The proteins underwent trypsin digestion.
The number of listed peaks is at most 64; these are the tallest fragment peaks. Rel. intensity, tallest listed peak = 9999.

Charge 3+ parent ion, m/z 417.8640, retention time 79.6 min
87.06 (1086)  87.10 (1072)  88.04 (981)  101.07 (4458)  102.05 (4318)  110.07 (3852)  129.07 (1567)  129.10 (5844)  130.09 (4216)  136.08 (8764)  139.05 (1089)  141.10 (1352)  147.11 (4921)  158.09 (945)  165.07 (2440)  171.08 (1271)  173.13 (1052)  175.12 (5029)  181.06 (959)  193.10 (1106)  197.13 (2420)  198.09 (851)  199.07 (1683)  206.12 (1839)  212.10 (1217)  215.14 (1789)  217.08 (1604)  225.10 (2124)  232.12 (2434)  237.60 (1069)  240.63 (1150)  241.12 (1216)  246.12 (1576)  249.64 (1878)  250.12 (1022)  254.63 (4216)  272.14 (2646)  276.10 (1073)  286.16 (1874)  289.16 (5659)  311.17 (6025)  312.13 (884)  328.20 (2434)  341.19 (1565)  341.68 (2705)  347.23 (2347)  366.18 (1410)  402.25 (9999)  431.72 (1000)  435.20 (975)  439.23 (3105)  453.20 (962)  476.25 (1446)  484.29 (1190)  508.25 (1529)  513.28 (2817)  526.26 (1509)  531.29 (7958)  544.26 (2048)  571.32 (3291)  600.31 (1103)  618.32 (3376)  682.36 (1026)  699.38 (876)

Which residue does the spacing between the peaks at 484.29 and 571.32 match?
gap=87.03; residue=serine (S); residue mass=87.03

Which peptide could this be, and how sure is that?
M(ox)QNYQSHSIK - 0.99

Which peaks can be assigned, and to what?
ion	m/z
Y immonium	136.08
y1-H2O	129.10
y1	147.11
Q immonium	101.07
y1-NH3	130.09
H immonium	110.07
y5	571.32
y6-NH3^2+	341.68
y3	347.23
y9-NH3^2+	544.26
y5^2+	286.16
y6-H2O^2+	341.19
b2-CH4SO	212.10
y4	484.29
N immonium	87.06
b2	276.10
y7^2+	431.72
int SHS	312.13
y6	699.38

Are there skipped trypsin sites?
None.

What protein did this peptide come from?
DNA gyrase subunit B (gyrB, P55992, Helicobacter pylori), residues 1 to 10.